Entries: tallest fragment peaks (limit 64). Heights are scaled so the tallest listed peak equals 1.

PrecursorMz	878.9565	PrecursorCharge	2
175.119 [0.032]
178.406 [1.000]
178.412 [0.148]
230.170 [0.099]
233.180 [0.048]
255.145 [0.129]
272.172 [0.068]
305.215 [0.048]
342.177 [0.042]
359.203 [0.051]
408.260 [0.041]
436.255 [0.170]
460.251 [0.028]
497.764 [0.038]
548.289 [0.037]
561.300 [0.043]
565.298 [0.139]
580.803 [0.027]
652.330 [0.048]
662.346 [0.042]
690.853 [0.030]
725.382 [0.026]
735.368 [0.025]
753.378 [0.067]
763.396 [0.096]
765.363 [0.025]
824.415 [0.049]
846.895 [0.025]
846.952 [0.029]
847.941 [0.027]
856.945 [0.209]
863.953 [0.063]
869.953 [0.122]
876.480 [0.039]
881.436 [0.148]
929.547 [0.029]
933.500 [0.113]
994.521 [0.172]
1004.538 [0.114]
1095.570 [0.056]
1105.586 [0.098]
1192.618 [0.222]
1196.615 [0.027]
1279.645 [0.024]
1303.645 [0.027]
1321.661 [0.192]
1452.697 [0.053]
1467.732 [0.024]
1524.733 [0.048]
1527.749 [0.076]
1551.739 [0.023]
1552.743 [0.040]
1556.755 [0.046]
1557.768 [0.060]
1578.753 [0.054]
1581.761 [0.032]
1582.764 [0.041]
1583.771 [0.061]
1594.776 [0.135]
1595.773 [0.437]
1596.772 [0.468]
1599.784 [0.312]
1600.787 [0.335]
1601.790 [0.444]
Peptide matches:
1) [TMTpro]-MESTAGITTTTSPR 99%
Modifications: a TMTpro tag on the N-terminus | Mass error: -0.7 ppm | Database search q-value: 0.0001 | Source protein: RB1-inducible coiled-coil protein 1 (RB1CC1, Q8TDY2) | Position in protein: 656-669 | Neutral mass: 1755.898 Da | Order taken from the database: none
Ions assigned: {"y1": 175.119, "y2": 272.172, "y3": 359.203, "y4": 460.251, "y5": 561.300, "y6": 662.346, "y7": 763.396, "y8": 876.480, "y9": 933.500, "y10": 1004.538, "y11": 1105.586, "y12": 1192.618, "y13": 1321.661, "b1": 436.255, "b2": 565.298, "b3": 652.330, "b4": 753.378, "b5": 824.415, "b6": 881.436, "b7": 994.521, "b8": 1095.570, "b9": 1196.615, "y2-NH3": 255.145, "y3-NH3": 342.177, "y13-H2O": 1303.645, "b4-H2O": 735.368, "b10-H2O": 1279.645, "b12-H2O": 1467.732, "a1": 408.260, "a4": 725.382, "p-H2O++": 869.953, "cleaved tag": 305.215}

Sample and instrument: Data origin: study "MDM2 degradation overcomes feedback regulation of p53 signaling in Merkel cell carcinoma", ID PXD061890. The biological source of the sample is Homo sapiens. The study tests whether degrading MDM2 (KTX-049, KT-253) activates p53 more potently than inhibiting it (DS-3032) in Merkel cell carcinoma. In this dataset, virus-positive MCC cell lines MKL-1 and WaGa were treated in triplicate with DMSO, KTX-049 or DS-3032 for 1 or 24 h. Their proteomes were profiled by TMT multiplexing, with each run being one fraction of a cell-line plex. Digest: trypsin. Instrument = Orbitrap Fusion Lumos; fragmentation = HCD.